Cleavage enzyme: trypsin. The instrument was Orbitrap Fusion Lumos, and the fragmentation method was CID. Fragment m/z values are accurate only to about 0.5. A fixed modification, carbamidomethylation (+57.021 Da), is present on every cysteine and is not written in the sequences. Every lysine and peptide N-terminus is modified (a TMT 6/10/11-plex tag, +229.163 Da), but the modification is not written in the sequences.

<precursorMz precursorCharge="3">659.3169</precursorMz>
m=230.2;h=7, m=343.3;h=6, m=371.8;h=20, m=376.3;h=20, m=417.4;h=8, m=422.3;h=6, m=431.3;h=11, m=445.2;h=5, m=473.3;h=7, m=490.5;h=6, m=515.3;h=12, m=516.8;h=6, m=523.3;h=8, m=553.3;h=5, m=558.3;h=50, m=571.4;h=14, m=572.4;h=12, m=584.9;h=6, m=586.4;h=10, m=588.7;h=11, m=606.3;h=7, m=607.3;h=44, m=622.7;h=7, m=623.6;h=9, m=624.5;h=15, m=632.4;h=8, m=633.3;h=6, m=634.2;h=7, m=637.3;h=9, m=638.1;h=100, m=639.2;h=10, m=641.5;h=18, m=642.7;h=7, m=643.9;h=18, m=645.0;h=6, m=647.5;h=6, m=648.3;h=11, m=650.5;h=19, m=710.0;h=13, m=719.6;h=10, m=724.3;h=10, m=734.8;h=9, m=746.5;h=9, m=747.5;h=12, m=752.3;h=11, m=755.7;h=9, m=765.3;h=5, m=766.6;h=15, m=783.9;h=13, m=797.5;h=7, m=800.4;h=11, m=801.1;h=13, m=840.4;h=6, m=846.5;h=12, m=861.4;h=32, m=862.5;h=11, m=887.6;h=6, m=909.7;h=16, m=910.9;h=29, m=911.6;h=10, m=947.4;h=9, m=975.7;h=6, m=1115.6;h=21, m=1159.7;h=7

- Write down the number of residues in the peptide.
  14 amino acid residues.

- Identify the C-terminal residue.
  Histidine (H)

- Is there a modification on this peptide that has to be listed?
  Yes, report oxidation on M2.

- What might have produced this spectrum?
  * LM(+15.99)FSHPAFNQLCEH | confident, 99%

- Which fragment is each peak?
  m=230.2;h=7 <none>, m=343.3;h=6 <b1>, m=371.8;h=20 <none>, m=376.3;h=20 <none>, m=417.4;h=8 <none>, m=422.3;h=6 <none>, m=431.3;h=11 <b5 2+>, m=445.2;h=5 <y3>, m=473.3;h=7 <none>, m=490.5;h=6 <b2>, m=515.3;h=12 <b7 2+>, m=516.8;h=6 <none>, m=523.3;h=8 <none>, m=553.3;h=5 <none>, m=558.3;h=50 <y4>, m=571.4;h=14 <none>, m=572.4;h=12 <none>, m=584.9;h=6 <none>, m=586.4;h=10 <none>, m=588.7;h=11 <b8 2+>, m=606.3;h=7 <none>, m=607.3;h=44 <none>, m=622.7;h=7 <none>, m=623.6;h=9 <none>, m=624.5;h=15 <none>, m=632.4;h=8 <none>, m=633.3;h=6 <none>, m=634.2;h=7 <none>, m=637.3;h=9 <b3>, m=638.1;h=100 <none>, m=639.2;h=10 <none>, m=641.5;h=18 <none>, m=642.7;h=7 <none>, m=643.9;h=18 <none>, m=645.0;h=6 <none>, m=647.5;h=6 <none>, m=648.3;h=11 <none>, m=650.5;h=19 <none>, m=710.0;h=13 <b10 2+>, m=719.6;h=10 <none>, m=724.3;h=10 <b4>, m=734.8;h=9 <none>, m=746.5;h=9 <none>, m=747.5;h=12 <none>, m=752.3;h=11 <none>, m=755.7;h=9 <none>, m=765.3;h=5 <none>, m=766.6;h=15 <b11 2+>, m=783.9;h=13 <none>, m=797.5;h=7 <none>, m=800.4;h=11 <y6>, m=801.1;h=13 <none>, m=840.4;h=6 <none>, m=846.5;h=12 <b12 2+>, m=861.4;h=32 <b5>, m=862.5;h=11 <b5 M+1>, m=887.6;h=6 <none>, m=909.7;h=16 <none>, m=910.9;h=29 <b13 2+>, m=911.6;h=10 <none>, m=947.4;h=9 <y7>, m=975.7;h=6 <none>, m=1115.6;h=21 <y9>, m=1159.7;h=7 <none>

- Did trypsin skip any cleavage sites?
  No missed sites.

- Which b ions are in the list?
  b1, b2, b3, b4, b5, b7, b8, b10, b11, b12 and b13.

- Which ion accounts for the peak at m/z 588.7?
  m/z 588.7 is assigned as b8 2+, that is, the first 8 residues (LMFSHPAF), charge 2+.

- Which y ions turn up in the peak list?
  y3, y4, y6, y7 and y9.